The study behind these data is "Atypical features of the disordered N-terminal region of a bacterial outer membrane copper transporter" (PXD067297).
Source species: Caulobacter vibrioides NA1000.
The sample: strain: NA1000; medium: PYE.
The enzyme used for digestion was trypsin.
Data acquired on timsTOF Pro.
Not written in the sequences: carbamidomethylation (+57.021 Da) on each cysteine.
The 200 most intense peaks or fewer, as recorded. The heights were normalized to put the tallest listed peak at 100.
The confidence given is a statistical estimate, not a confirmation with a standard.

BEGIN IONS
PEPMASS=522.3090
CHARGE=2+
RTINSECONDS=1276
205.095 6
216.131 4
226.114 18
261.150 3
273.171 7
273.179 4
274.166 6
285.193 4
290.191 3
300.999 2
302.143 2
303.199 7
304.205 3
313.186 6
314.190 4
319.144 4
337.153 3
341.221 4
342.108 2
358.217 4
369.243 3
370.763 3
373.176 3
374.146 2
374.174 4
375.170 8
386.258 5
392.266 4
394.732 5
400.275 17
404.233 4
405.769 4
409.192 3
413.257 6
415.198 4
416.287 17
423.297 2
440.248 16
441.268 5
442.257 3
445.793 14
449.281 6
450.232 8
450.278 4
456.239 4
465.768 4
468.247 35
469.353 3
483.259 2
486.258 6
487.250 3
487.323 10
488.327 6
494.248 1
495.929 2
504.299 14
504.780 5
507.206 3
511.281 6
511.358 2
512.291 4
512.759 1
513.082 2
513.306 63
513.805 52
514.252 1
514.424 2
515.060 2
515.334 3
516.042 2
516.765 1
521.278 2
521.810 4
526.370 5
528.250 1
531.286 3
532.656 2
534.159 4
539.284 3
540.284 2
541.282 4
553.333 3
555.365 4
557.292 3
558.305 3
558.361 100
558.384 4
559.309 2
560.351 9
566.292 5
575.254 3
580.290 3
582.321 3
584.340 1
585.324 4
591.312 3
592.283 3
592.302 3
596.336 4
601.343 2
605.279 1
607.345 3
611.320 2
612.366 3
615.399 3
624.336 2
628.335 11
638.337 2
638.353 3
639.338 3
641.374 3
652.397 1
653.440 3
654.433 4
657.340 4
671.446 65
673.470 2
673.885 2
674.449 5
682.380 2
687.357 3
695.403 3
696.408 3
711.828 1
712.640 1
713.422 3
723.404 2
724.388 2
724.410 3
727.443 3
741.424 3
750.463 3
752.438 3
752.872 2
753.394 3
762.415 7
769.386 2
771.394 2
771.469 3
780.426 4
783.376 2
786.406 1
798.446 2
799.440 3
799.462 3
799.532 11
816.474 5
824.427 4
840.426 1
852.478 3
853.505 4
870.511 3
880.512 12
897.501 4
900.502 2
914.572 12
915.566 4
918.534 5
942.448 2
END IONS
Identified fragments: 303.199 y3; 416.287 y4; 487.323 y5; 558.361 y6; 671.446 y7; 799.532 y8; 400.275 y8(2+); 914.572 y9; 373.176 b3; 486.258 b4; 557.292 b5; 628.335 b6; 741.424 b7; 798.446 b8; 897.501 b9; 285.193 y3-H2O; 449.281 y9-NH3(2+); 468.247 b4-H2O; 539.284 b5-H2O; 723.404 b7-H2O; 724.388 b7-NH3; 780.426 b8-H2O; 440.248 b9-H2O(2+); 713.422 a7; 513.306 parent-H2O(2+); 313.186 AAIG internal; 341.221 AIGV internal; 304.205 y3 M+1; 488.327 y5 M+1; 513.805 parent-H2O(2+) M+1; 540.284 b5-H2O M+1
Plausible peptides: {"EDKIAAIGVK": "99%"}
Precursor mass error: +1.1 ppm
Intensity explained: 51%
Bond coverage: 9 of 9
Precursor neutral mass: 1042.603 Da